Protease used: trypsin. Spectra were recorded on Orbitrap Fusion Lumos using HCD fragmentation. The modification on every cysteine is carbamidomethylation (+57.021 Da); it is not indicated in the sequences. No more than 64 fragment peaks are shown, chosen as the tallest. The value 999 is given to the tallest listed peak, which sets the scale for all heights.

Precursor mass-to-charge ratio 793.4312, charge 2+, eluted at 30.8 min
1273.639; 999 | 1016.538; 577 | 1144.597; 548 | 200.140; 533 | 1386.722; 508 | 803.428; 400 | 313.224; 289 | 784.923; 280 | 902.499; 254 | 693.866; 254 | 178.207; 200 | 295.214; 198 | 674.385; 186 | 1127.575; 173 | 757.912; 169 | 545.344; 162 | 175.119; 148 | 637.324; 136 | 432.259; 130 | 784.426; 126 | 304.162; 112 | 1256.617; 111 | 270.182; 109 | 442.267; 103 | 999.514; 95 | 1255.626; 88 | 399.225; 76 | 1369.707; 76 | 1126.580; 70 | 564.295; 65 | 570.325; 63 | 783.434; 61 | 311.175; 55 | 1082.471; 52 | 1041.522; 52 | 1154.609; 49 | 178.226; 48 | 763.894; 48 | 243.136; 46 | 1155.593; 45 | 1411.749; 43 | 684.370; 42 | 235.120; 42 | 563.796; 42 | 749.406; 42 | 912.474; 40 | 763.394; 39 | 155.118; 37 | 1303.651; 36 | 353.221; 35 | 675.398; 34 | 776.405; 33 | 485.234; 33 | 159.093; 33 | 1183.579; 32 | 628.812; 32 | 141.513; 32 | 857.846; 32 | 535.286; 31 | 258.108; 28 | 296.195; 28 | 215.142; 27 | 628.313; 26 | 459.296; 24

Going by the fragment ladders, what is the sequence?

Converting the precursor at m/z 793.4312 (2+) to neutral mass gives 1584.848 Da.

y fragments, read from the C-terminus, starting with one water and one proton (19.018):
y1 175.119: +156.101 = R
y2 304.162: +129.043 = E
y3 432.259: +128.097 = K
y4 545.344: +113.085 = L/I
y5 674.385: +129.041 = E
y6 803.428: +129.043 = E
y7 902.499: +99.071 = V
y8 1016.538: +114.039 = N
y9 1144.597: +128.059 = Q
y10 1273.639: +129.042 = E
y11 1386.722: +113.083 = L/I
Delta (MH+ - last y): 199.13 = maybe A + K; order not shown

b series, read from the N-terminus, starting from a proton (1.007):
b2 200.140: +199.133 = maybe A + K; order not shown
b3 313.224: +113.084 = L/I
b4 442.267: +129.043 = E
b5 570.325: +128.058 = Q
b6 684.370: +114.045 = N
b7 783.434: +99.064 = V
b8 912.474: +129.040 = E
b9 1041.522: +129.048 = E
b10 1154.609: +113.087 = L/I
b12 1411.749: +257.140 = maybe E + K, or R + T; order not shown
From the end of the b ladder to the whole peptide (MH+, less water): 156.10 = R

What the steps support is (199.133 Da)LEQNVEELKER; they leave the rest open. I and L are not distinguished.

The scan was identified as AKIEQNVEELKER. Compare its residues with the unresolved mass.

199.133: AK, 199.132 by calculation
Peptide mass: 1584.847 Da (calculated).

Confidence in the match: 99%
Ion assignments: {"175.119": "y1", "200.140": "b2", "215.142": "internal-IE-CO", "243.136": "internal-IE", "258.108": "internal-EQ", "295.214": "b3-H2O", "296.195": "b3-NH3", "304.162": "y2", "313.224": "b3", "432.259": "y3", "442.267": "b4", "485.234": "internal-IEQN", "545.344": "y4", "563.796": "y9-H2O++", "564.295": "y9-NH3++", "570.325": "b5", "628.313": "y10-H2O++", "628.812": "y10-NH3++", "637.324": "y10++", "674.385": "y5", "684.370": "b6", "693.866": "y11++", "749.406": "y12-NH3++", "757.912": "y12++", "783.434": "b7", "784.426": "precursor-H2O++", "784.923": "precursor-NH3++", "803.428": "y6", "902.499": "y7", "912.474": "b8", "999.514": "y8-NH3", "1016.538": "y8", "1041.522": "b9", "1126.580": "y9-H2O", "1127.575": "y9-NH3", "1144.597": "y9", "1154.609": "b10", "1255.626": "y10-H2O", "1256.617": "y10-NH3", "1273.639": "y10", "1369.707": "y11-NH3", "1386.722": "y11", "1411.749": "b12"}